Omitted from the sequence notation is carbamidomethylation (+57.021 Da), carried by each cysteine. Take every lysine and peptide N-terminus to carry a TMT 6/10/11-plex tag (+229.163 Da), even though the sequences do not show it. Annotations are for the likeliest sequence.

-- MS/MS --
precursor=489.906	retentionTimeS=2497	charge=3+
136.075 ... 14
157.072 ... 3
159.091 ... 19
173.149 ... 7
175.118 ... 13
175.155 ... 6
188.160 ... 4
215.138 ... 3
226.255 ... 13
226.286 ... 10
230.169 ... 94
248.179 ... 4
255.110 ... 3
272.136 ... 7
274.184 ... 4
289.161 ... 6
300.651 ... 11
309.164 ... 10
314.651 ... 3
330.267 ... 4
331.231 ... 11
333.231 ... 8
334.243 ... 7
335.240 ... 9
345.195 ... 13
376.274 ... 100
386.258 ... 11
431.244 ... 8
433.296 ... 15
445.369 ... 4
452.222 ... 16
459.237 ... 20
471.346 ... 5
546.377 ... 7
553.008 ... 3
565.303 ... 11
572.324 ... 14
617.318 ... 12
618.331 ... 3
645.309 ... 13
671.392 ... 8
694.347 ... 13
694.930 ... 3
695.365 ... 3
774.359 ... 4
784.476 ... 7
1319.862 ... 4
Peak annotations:
  175.118 y1
  289.161 y2
  452.222 y3
  565.303 y4
  694.347 y5
  345.195 b1
  459.237 b2
  645.309 b3
  774.359 b4
  272.136 y2-NH3
  431.244 a2
  617.318 a3
  136.075 immonium Y
  159.091 immonium W
  230.169 cleaved tag
Suggested sequence: DNWEELYNR (prob. 99%)
PTMs: only the fixed ones | Elemental formula: C62[13C]4H95N16[15N]O21 | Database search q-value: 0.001 | Protein's organism: Homo sapiens | Precursor neutral mass: 1466.696 Da

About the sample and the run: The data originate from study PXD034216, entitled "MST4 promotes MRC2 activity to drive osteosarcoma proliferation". The analysed material came from Homo sapiens. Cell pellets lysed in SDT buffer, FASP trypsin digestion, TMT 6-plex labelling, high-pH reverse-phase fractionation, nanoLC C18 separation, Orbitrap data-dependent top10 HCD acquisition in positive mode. The sample: strain: SaOS-2; material: osteosarcoma cells; tmt mix: MST4 overexpression and empty vector control, three replicates each. enzyme=trypsin. For these measurements the instrument was Orbitrap Fusion and fragmentation was done by HCD.